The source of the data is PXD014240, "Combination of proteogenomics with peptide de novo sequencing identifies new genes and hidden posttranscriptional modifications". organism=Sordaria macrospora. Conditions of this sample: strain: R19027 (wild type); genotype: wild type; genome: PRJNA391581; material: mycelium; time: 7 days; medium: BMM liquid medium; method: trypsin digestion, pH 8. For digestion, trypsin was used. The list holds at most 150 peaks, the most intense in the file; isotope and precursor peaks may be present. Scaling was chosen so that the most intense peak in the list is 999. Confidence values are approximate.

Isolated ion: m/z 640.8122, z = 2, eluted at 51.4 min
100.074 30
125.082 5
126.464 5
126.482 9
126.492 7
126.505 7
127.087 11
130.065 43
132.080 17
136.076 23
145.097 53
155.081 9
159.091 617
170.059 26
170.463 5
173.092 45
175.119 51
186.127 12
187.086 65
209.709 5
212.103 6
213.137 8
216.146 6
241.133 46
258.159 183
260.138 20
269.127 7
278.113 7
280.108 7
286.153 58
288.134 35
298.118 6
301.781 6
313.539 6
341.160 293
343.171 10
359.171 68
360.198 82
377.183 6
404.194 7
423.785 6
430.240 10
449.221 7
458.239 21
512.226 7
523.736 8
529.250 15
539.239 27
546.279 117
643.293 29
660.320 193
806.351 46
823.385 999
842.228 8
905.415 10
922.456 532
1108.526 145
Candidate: ATWVYNWGQR
Confidence: secure, 99%
PTMs: none; Molecular formula: C60H81N17O15; Matched intensity: 85%; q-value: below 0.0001; Taxon: Sordaria macrospora; Observed mass: 1279.610 Da
Fragment annotation: 175.119 y1, 360.198 y3, 546.279 y4, 660.320 y5, 823.385 y6, 922.456 y7, 1108.526 y8, 173.092 b2, 359.171 b3, 458.239 b4, 286.153 y2-17, 343.171 y3-17, 529.250 y4-17, 643.293 y5-17, 806.351 y6-17, 155.081 b2-18, 341.160 b3-18, 145.097 a2, 260.138 internal TW-28, 278.113 internal YN, 288.134 internal TW, 377.183 internal VYN, 449.221 internal WVY, 136.076 Imm-Y, 159.091 Imm-W